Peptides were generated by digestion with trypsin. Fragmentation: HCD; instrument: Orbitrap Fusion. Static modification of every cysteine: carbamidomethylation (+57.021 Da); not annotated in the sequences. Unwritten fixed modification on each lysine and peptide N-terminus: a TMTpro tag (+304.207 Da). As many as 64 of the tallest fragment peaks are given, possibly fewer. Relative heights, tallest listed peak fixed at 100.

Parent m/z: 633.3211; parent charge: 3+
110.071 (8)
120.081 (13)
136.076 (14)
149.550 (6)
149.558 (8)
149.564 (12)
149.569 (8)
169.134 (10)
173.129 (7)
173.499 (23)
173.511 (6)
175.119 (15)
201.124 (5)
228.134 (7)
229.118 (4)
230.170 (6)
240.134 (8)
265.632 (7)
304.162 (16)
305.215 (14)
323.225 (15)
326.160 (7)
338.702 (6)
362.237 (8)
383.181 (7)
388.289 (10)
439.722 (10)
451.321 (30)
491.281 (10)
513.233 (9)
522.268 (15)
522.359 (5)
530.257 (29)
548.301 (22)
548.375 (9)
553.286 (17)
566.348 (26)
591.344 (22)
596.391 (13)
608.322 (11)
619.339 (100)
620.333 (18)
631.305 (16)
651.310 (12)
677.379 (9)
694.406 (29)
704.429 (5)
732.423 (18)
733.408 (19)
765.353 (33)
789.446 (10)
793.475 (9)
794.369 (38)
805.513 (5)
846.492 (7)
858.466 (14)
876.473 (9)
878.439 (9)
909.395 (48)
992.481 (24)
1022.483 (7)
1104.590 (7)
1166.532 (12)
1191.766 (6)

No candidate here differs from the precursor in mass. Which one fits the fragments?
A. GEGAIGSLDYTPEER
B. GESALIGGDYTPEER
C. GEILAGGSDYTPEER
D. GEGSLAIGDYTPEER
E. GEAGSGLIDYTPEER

Best fit: A
In terms of matched b and y ions, the counts are 17 for A, 10 for B, 10 for C, 11 for D and 13 for E.

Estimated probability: 99%
Assigned peaks: [(619.34, "b4"), (909.40, "y7"), (794.37, "y6"), (530.26, "y4"), (591.34, "a4"), (548.30, "b3"), (732.42, "b5"), (304.16, "y2"), (631.31, "y5"), (175.12, "y1"), (858.47, "b7-H2O"), (136.08, "immonium Y"), (305.22, "intact tag"), (1166.53, "y10"), (789.45, "b6"), (491.28, "b2"), (513.23, "y4-NH3"), (876.47, "b7"), (362.24, "b1"), (173.13, "internal-SL-CO"), (1022.48, "y8"), (1104.59, "b9"), (265.63, "y4^2"), (201.12, "internal-SL"), (704.43, "a5"), (229.12, "internal-LD")]